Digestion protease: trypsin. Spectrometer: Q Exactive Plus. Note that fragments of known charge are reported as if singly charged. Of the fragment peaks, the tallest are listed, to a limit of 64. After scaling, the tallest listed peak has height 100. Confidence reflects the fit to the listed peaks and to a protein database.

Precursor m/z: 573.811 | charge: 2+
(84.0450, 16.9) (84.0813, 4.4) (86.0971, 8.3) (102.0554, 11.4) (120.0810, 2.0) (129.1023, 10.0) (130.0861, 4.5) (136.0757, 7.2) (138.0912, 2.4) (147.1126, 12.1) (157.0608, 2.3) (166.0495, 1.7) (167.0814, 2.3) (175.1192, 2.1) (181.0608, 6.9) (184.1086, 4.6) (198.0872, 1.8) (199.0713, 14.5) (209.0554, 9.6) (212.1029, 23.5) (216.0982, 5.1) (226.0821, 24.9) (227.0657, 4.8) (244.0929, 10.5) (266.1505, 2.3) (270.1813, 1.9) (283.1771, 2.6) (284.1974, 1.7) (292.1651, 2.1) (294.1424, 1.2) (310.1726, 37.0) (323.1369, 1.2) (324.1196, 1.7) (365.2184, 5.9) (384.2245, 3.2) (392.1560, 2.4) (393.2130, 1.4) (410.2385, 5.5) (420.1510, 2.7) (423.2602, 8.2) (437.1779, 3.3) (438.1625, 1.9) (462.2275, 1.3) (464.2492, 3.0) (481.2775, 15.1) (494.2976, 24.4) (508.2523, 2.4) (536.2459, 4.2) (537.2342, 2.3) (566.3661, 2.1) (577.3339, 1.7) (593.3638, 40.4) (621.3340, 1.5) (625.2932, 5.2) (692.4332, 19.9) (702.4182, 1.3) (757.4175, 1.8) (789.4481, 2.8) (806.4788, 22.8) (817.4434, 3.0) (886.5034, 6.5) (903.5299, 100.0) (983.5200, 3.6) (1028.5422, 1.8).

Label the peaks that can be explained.
y8	903.5299
y5	593.3638
y2	310.1726
b2-H2O	226.0821
y4	494.2976
internal NP	212.1029
y7	806.4788
y6	692.4332
E-H2O immonium	84.0450
internal PNVVA	481.2775
y1	147.1126
a1	102.0554
b2	244.0929
y1-H2O	129.1023
L/I immonium	86.0971
y3	423.2602
Y immonium	136.0757
y8-NH3	886.5034
internal PNVV	410.2385
a2	216.0982
b2-NH3	227.0657
internal NP-CO	184.1086
y1-NH3	130.0861
K-NH3 immonium	84.0813
b5-H2O	536.2459
b4-H2O	437.1779
internal NVVA	384.2245
y7-NH3	789.4481
b5-NH3	537.2342
y2-H2O	292.1651
b4-NH3	438.1625
internal VVA	270.1813
internal VAI	284.1974
b3-NH3	324.1196
b3-H2O	323.1369

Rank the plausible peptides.
ENPNVVAIYK (0.99)

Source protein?
Thiol:disulfide interchange protein (BKM63_21270, A0A1J7CJW6), residues 15 to 24.

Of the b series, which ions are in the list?
b2.

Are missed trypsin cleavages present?
It has none.